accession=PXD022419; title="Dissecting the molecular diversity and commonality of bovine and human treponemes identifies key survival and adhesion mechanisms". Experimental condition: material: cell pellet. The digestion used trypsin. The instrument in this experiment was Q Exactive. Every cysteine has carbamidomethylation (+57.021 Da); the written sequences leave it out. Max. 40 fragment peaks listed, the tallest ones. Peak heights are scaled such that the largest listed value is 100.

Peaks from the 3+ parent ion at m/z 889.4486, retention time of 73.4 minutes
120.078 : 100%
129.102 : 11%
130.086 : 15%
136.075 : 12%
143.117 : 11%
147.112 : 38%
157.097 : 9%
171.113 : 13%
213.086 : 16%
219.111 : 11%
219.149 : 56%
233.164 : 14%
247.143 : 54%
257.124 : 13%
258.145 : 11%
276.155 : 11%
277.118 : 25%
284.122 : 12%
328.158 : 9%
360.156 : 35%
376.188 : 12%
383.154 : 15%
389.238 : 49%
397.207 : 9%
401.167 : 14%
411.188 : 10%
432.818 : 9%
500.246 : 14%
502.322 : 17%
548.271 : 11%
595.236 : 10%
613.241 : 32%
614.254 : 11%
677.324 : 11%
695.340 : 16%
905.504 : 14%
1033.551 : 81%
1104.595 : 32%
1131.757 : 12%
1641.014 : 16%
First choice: FVFETAPDPTSDVGVAGAQQFILEK
Est. probability: 90%
Elemental formula: C122H184N28O39
Calculated monoisotopic mass: 2665.3275 Da
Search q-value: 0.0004
Neutral mass: 2665.324 Da
Interpreted peaks:
- Imm-F, 120.078
- y(1)-H2O, 129.102
- y(1)-NH3, 130.086
- int. VA-CO, 143.117
- y(1), 147.112
- int. VG, 157.097
- int. VA, 171.113
- int. PD, 213.086
- a(2), 219.149
- b(2), 247.143
- int. QQ, 257.124
- y(2)-H2O, 258.145
- y(2), 276.155
- int. FE, 277.118
- int. APD, 284.122
- int. AQQ, 328.158
- int. VFE, 376.188
- y(3), 389.238
- int. DPTS, 401.167
- int. PDPT, 411.188
- y(4), 502.322
- int. PDPTSD, 613.241
- b(6)-H2O, 677.324
- b(6), 695.340
- y(7), 905.504
- y(10), 1104.595